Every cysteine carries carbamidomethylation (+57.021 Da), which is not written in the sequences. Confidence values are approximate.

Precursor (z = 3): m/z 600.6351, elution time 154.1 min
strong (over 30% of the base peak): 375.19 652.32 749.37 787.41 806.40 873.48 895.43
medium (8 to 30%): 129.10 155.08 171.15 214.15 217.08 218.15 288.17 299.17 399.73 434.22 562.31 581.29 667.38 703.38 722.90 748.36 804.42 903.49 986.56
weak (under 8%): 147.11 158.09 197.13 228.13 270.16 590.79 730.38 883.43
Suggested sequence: TDAGKGFAFVGPAFTDAK
Match confidence: firm, 99%
Chemical formula: C83H122N20O25; Precursor error: -3.1 ppm; Intensity explained: 54%; Bond coverage: 10 of 17; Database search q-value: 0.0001; Taxon: Pseudomonas putida; Neutral mass: 1798.883 Da
Fragment matches:
- y1, 147.11
- y2, 218.15
- y4, 434.22
- y5, 581.29
- y6, 652.32
- y7, 749.37
- y7++, 375.19
- y8, 806.40
- b2, 217.08
- b8, 748.36
- b9, 895.43
- y1-H2O, 129.10
- internal-GP, 155.08

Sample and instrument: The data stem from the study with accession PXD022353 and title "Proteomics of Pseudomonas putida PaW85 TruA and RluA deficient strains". The sample comes from Pseudomonas putida KT2440. Sample conditions: strain: PaW85 (KT2440 isogenic); material: whole cells; genotype: wild type; medium: M9 glucose + casamino acids; time: mid-log phase. Protease: trypsin. Spectra were acquired on LTQ Orbitrap XL.